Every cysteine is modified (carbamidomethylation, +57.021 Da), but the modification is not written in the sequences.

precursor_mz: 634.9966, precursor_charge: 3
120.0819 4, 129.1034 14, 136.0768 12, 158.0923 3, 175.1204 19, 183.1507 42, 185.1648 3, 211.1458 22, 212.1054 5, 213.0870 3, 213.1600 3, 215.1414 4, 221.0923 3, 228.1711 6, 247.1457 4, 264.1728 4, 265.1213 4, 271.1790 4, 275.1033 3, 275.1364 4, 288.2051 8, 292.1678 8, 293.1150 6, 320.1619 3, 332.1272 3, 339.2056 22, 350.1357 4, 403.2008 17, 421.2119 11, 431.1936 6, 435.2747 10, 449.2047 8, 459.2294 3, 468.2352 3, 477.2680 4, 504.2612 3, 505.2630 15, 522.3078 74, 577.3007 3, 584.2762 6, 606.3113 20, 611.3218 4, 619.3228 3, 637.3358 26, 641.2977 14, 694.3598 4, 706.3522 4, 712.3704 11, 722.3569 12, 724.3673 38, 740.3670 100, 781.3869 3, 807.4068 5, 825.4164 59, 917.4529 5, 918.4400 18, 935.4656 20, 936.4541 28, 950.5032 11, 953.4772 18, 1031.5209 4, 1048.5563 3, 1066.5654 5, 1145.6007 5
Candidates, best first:
* KYEYGVPLQTSDSFLR	99%
Modified residues: none; Intensity explained: 83%; From protein: Tectonic-1 (TCTN1, Q2MV58); Organism: Homo sapiens; Precursor neutral mass: 1901.968 Da; Stretches of unproven order: K1-Y2
Annotation:
120.0819  imm F
136.0768  imm Y
158.0923  y1-17
175.1204  y1
183.1507  internal PL-28
211.1458  internal PL
221.0923  internal YG
264.1728  a2
265.1213  internal YE-28
271.1790  y2-17
275.1033  internal YE-18
288.2051  y2
292.1678  b2
293.1150  internal YE
320.1619  internal YGV
332.1272  internal EYG-18
339.2056  internal PLQ
350.1357  internal EYG
403.2008  b3-18
421.2119  b3
435.2747  y3
449.2047  internal EYGV
468.2352  y8-18^2
522.3078  y4
584.2762  b4
619.3228  y5-18
637.3358  y5
641.2977  b5
706.3522  y6-18
712.3704  a6
722.3569  b6-18
724.3673  y6
740.3670  b6
807.4068  y7-18
825.4164  y7
935.4656  y8-18
936.4541  y8-17
950.5032  b8
953.4772  y8
1048.5563  y9-18
1066.5654  y9
1145.6007  y10-18

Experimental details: The biological source of the sample is Homo sapiens. The spectra were recorded with HCD fragmentation.